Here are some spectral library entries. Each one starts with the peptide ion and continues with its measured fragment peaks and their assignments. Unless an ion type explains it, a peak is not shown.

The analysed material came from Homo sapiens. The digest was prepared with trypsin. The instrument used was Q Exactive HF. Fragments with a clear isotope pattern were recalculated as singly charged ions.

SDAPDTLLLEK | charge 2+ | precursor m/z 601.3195
| 928.535 | 100 | (y8)
| 203.066 | 45 | (b2)
| 129.102 | 37 | (y1-H2O)
| 147.113 | 22 | (y1)
| 831.483 | 21 | (y7)
| 716.455 | 14 | (y6)
| 999.572 | 14 | (y9)
| 175.071 | 11 | (a2)
| 274.103 | 10 | (b3)
| 910.524 | 8 | (y8-H2O)
| 389.239 | 8 | (y3)
| 540.303 | 8 | (internal PDTLL)
| 502.323 | 7 | (y4)
| 130.086 | 7 | (y1-NH3)
| 213.087 | 6 | (internal PD)
| 258.145 | 5 | (y2-H2O)
| 314.135 | 5 | (internal PDT)
Est. probability: 0.99

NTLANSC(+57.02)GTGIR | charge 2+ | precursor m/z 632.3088
| 935.436 | 100 | (y9)
| 864.399 | 64 | (y8)
| 1048.520 | 40 | (y10)
| 216.098 | 37 | (b2)
| 750.356 | 30 | (y7)
| 188.103 | 22 | (a2)
| 311.171 | 17 | (b3-H2O)
| 663.323 | 15 | (y6)
| 329.182 | 15 | (b3)
| 503.293 | 13 | (y5)
| 198.087 | 13 | (b2-H2O)
| 185.128 | 12 | (internal LA)
| 918.408 | 11 | (y9-NH3)
| 175.119 | 9 | (y1)
| 847.372 | 6 | (y8-NH3)
| 157.133 | 6 | (internal LA-CO)
| 400.219 | 6 | (b4)
| 301.186 | 6 | (a3)
| 312.155 | 5 | (b3-NH3)
| 187.144 | 5 | (internal TL-CO)
| 345.224 | 5 | (y3)
| 1031.492 | 4 | (y10-NH3)
| 215.139 | 3 | (internal TL)
| 383.192 | 3 | (b4-NH3)
Est. probability: 0.99